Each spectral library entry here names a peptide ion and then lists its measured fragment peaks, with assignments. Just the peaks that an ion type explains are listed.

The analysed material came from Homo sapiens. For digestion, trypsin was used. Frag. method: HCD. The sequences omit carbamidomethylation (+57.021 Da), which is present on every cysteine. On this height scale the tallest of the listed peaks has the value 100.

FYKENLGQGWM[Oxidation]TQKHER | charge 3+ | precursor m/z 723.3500
120.081 74 immonium F
136.075 67 immonium Y
159.091 18 immonium W
175.118 41 y1
244.090 9 internal-EN
283.143 100 a2
292.165 20 internal-YK
304.161 18 y2
311.139 14 b2
399.714 7 y6^2
441.220 50 y3
550.267 8 b4-H2O
562.786 11 y9-CH4SO^2
568.276 19 b4
569.318 20 y4
594.781 16 y9^2
619.970 53 y15^3
655.322 21 y11-CH4SO^2
674.328 12 y16^3
682.322 7 b5
687.320 43 y11^2
697.372 10 y5
702.016 28 prec-CH4SO^3
702.350 41 prec-CH4SO^3 isotope
711.864 9 y12-CH4SO^2
712.360 10 y12-CH4SO^2 isotope
717.344 10 prec-H2O^3
717.675 17 prec-NH3^3
743.867 16 y12^2
768.883 16 y13-CH4SO^2
795.400 13 b6
798.419 30 y6
800.887 32 y13^2
833.408 34 y14-CH4SO^2
856.397 11 y14-H2O^2
856.898 16 y14-NH3^2
865.406 47 y14^2
881.455 21 y7-CH4SO
897.455 32 y15-CH4SO^2
920.944 7 y15-NH3^2
929.455 44 y15^2
945.457 13 y7
Assignment confidence: 0.99